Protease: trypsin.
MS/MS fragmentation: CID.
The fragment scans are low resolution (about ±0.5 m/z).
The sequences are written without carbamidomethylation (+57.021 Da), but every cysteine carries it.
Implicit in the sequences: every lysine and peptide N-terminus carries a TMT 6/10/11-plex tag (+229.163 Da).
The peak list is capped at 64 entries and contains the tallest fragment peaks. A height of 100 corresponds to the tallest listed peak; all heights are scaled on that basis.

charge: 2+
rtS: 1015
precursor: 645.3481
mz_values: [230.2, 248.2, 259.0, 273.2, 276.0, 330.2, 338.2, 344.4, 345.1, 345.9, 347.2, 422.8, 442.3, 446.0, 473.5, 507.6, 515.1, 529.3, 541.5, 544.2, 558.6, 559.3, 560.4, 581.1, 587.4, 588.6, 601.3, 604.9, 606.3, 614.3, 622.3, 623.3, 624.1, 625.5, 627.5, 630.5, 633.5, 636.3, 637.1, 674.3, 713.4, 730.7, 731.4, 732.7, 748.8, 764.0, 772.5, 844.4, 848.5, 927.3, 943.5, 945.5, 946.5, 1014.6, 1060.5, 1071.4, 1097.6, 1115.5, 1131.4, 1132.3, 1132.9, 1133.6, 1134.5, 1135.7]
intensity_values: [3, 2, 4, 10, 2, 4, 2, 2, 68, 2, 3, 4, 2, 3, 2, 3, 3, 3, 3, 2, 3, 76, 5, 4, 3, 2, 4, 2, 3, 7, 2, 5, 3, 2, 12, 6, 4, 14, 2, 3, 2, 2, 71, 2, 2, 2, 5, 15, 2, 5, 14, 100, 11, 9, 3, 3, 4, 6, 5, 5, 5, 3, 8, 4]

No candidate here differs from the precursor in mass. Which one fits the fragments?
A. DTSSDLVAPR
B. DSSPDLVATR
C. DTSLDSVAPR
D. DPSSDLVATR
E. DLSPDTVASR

It is D, DPSSDLVATR.

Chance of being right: 99%
Matched peaks:
y3-NH3: 330.2
b1: 345.1
y3: 347.2
b3: 529.3
y5: 559.3
y5 iso1: 560.4
p-H2O^2+: 636.3
y6: 674.3
b5-H2O: 713.4
b5: 731.4
b6: 844.4
y8: 848.5
b7: 943.5
y9: 945.5
y9 iso1: 946.5
b8: 1014.6
b9-H2O: 1097.6
b9: 1115.5